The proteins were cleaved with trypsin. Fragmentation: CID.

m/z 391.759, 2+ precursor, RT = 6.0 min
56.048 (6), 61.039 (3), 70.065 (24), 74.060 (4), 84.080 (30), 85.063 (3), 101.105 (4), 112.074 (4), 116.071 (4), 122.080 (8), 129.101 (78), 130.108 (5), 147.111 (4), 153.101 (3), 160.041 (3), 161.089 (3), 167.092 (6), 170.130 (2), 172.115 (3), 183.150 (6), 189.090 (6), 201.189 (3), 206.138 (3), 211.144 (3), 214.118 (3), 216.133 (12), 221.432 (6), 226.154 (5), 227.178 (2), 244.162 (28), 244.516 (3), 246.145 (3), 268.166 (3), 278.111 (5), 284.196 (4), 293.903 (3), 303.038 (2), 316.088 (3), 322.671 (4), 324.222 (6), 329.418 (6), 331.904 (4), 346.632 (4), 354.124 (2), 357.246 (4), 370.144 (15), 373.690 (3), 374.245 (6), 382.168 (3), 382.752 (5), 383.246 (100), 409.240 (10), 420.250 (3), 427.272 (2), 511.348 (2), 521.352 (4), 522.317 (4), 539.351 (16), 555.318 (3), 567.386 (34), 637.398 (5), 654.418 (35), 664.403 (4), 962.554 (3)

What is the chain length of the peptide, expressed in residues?
Number of residues: 7.

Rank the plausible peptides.
KSPILPK
ID confidence: very likely, 95%

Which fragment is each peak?
70.065,Imm-P
84.080,Imm-K-NH3
101.105,a1
129.101,y1-H2O
147.111,y1
183.150,int PI-CO
211.144,int PI
216.133,b2
226.154,y2-H2O
244.162,y2
284.196,y5^2
357.246,y3
382.752,p-H2O^2
383.246,p-NH3^2
409.240,b4-NH3
521.352,b5-H2O
522.317,b5-NH3
539.351,b5
567.386,y5
637.398,y6-NH3
654.418,y6